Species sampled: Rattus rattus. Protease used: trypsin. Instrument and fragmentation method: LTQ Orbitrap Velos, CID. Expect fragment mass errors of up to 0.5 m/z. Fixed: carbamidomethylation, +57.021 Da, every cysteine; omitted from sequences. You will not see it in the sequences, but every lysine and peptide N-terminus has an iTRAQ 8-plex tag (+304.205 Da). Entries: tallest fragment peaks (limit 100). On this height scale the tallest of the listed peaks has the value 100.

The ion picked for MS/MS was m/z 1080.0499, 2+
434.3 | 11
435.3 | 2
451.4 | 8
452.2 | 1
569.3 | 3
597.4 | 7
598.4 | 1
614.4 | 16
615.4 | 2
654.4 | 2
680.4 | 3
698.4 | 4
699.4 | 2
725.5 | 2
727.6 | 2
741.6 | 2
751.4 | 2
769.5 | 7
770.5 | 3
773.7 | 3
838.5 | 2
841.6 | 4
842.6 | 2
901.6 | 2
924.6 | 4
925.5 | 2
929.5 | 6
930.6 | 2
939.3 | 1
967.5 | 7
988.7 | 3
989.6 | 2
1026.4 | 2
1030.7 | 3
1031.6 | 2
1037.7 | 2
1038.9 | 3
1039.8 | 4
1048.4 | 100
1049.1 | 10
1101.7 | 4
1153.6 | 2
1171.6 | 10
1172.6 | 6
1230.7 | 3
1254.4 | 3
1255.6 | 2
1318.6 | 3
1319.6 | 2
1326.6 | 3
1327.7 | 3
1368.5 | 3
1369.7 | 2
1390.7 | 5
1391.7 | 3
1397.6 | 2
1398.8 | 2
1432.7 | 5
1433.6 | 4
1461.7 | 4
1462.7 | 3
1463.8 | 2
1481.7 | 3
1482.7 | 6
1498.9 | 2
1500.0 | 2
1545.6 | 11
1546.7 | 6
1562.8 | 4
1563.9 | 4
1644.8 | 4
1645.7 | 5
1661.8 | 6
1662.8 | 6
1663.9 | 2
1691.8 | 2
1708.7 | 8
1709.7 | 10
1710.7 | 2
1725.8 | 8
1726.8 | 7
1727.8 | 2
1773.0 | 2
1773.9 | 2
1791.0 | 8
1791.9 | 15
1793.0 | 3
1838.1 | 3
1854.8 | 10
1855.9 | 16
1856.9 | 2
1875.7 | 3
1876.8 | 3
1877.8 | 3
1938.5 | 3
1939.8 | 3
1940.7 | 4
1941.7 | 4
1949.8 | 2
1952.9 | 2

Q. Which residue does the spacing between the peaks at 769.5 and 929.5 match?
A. The gap equals 160.0 and corresponds to cysteine (C) with carbamidomethylation, which has a residue mass of 160.0.

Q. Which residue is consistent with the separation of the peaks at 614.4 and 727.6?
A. The two peaks differ by 113.2; this matches leucine or isoleucine (L/I), residue mass 113.1.

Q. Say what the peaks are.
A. 434.3 b1, 435.3 b1 isotope, 451.4 y1, 452.2 y1 isotope, 569.3 a2, 614.4 y2, 615.4 y2 isotope, 680.4 b3-H2O, 698.4 b3, 699.4 b3 isotope, 727.6 y3, 751.4 b4-H2O, 769.5 b4, 770.5 b4 isotope, 841.6 y4, 842.6 y4 isotope, 929.5 b5, 930.6 b5 isotope, 988.7 y5, 989.6 y5 isotope, 1101.7 y6, 1153.6 b7-H2O, 1171.6 b7, 1172.6 b7 isotope, 1230.7 y7, 1318.6 b8, 1319.6 b8 isotope, 1390.7 y8, 1391.7 y8 isotope, 1432.7 b9, 1433.6 b9 isotope, 1461.7 y9, 1462.7 y9 isotope, 1545.6 b10, 1546.7 b10 isotope, 1562.8 y10, 1691.8 b11-NH3, 1708.7 b11, 1709.7 b11 isotope, 1725.8 y11, 1726.8 y11 isotope

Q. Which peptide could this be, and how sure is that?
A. EYTACELM[+15.9949]NIYK
Confidence in the match: very high
Also possible: none in contention

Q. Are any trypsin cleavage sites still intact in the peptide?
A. Zero.

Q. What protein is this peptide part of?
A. Phenylalanine--tRNA ligase beta subunit (Farsb, Q68FT7, Rattus norvegicus), residues 191 to 202 (shared; other genes: 1).

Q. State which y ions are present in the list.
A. y1, y2, y3, y4, y5, y6, y7, y8, y9, y10 and y11.

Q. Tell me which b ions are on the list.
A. b1, b3, b4, b5, b7, b8, b9, b10 and b11.